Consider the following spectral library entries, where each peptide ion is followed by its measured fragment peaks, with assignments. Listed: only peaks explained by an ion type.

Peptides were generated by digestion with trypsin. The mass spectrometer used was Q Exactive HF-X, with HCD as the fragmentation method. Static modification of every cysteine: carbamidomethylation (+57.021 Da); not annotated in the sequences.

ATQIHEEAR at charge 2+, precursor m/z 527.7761
101.07	373	imm. Q
110.07	118	imm. H
145.10	157	a2
155.08	201	b2-H2O
173.09	117	b2
175.12	162	y1
230.12	97	int(TQ)
246.16	347	y2
283.14	402	b3-H2O
301.16	261	b3
321.16	313	y5++
375.20	132	y3
377.70	122	y6++
432.73	210	y7-H2O++
433.22	351	y7-NH3++
441.73	90	y7++
492.26	226	y8++
504.25	362	y4
518.77	221	prec-H2O++
641.31	999	y5
754.39	474	y6
865.43	73	y7-NH3
882.46	218	y7
Assignment confidence: 99%

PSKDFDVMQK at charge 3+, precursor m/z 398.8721
101.07	90	imm. Q
104.05	159	imm. M
120.08	288	imm. F
129.10	999	y1-H2O
130.09	198	y1-NH3
147.12	271	y1
157.10	60	b3++
257.16	65	y2-H2O
258.15	147	y2-NH3
275.18	92	y2
345.66	116	b6++
406.22	210	y3
505.29	115	y4
549.27	78	y9++
620.31	151	y5
690.32	85	b6
789.39	57	b7
882.41	74	y7
Assignment confidence: 99%

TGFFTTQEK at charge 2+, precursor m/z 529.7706
120.08	999	imm. F
129.10	227	y1-H2O
131.08	82	a2
147.12	138	y1
159.08	146	b2
306.15	112	b3
505.27	103	y4
606.32	293	y5
753.39	327	y6
900.46	81	y7
Assignment confidence: 99%

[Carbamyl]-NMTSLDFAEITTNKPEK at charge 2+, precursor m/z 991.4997
147.12	348	y1
158.06	741	b1
289.10	875	b2
372.14	348	b3-H2O
373.21	978	y3
390.15	676	b3
459.17	999	b4-H2O
572.26	456	b5-H2O
817.45	636	y7
930.54	462	y8
1059.58	550	y9
1130.62	800	y10
1277.69	597	y11
1392.72	874	y12
Assignment confidence: 90%